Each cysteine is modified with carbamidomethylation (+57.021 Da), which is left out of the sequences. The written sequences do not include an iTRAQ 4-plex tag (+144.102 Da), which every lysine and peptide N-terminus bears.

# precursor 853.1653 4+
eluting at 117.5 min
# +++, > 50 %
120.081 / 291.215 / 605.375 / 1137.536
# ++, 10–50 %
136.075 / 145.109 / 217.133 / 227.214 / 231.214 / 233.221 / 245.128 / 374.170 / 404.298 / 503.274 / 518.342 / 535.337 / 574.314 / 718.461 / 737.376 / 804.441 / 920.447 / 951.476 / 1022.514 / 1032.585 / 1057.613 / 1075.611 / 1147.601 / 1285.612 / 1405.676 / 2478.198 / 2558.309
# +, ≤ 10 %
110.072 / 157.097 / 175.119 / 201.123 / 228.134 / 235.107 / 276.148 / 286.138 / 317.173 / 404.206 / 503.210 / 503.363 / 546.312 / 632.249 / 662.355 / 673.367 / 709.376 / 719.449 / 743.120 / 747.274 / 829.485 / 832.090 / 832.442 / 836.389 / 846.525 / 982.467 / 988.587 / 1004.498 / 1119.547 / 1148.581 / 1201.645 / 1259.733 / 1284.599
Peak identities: 291.215 is y1 +K; 404.298 is y2 +L; 518.342 is y3 +N; 605.375 is y4 +S; 718.461 is y5 +I; 846.525 is y6 +Q; 1032.585 is y8 +GE; 1147.601 is y9 +D; 1405.676 is y11 +EE; 276.148 is b1 +M; 503.274 is b3 +LN; 574.314 is b4 +A; 737.376 is b5 +Y; 951.476 is b7 +DV; 1022.514 is b8 +A; 1137.536 is b9 +D; 1284.599 is b10 +F; 829.485 is y6-17; 1004.498 is b8-18; 1119.547 is b9-18; 201.123 is internal-LS; 217.133 is internal-PF-28; 228.134 is internal-LN; 235.107 is internal-AY; 245.128 is internal-PF; 286.138 is internal-DVA; 374.170 is internal-PFE; 503.210 is internal-PFEE; 120.081 is immonium F; 136.075 is immonium Y; 145.109 is cleaved tag; 1285.612 is b10 iso1
Sequence: MLNAYDVADFFLSPFEEEDGEQISNLK - very high, 99%
Calculated monoisotopic mass: 3408.6315 Da | Precursor error: +0.2 ppm | Explained intensity: 67% | Cleavages seen: 17 of 26 | Precursor neutral mass: 3408.632 Da | Order not shown by the fragments: L2-N3, D6-V7, F11-E16, G20-E21

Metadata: Species sampled: Neisseria gonorrhoeae. Sample conditions: material: cells; medium: GC agar; time: 20 h growth; extract: whole-cell lysate, tryptic peptides; itraq channels: reference strain ATCC 49226 (114) and three cephalosporin-resistant clinical isolates (115, 116, 117). The proteins underwent trypsin digestion. Data were collected on Q Exactive.